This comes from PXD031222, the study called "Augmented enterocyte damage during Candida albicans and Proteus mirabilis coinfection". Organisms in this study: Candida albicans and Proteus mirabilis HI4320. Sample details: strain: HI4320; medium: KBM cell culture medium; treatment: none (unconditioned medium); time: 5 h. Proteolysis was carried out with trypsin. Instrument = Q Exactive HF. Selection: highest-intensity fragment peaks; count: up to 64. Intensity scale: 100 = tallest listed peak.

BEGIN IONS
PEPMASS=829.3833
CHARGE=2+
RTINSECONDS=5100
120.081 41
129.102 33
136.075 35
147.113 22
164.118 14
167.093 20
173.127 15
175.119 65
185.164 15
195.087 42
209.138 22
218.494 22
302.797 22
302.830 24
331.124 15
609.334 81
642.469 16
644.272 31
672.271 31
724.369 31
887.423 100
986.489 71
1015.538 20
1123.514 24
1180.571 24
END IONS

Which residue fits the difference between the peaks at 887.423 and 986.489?
The spacing of 99.066 matches valine (V), whose residue mass is 99.068.

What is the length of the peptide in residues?
The peptide has 15 residues.

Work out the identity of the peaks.
175.119: y1
609.334: y5
887.423: y7
986.489: y8
1180.571: y10
331.124: b4
672.271: b7
644.272: a7
167.093: internal-GH-CO
195.087: internal-GH
120.081: F immonium
136.075: Y immonium

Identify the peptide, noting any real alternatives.
ASDGFGHVYDFVSTR
Confidence: 0.99

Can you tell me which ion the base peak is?
Ion: y7. m/z: 887.423. Corresponds to the last 7 residues (YDFVSTR), charge 1+.

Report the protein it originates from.
TonB-dependent receptor (PMI0842, B4ETB0, Proteus mirabilis), residues 501 to 515.

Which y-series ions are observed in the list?
y1, y5, y7, y8 and y10.

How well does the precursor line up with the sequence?
The calculated value is m/z 829.3839, and the resulting error is -0.7 ppm.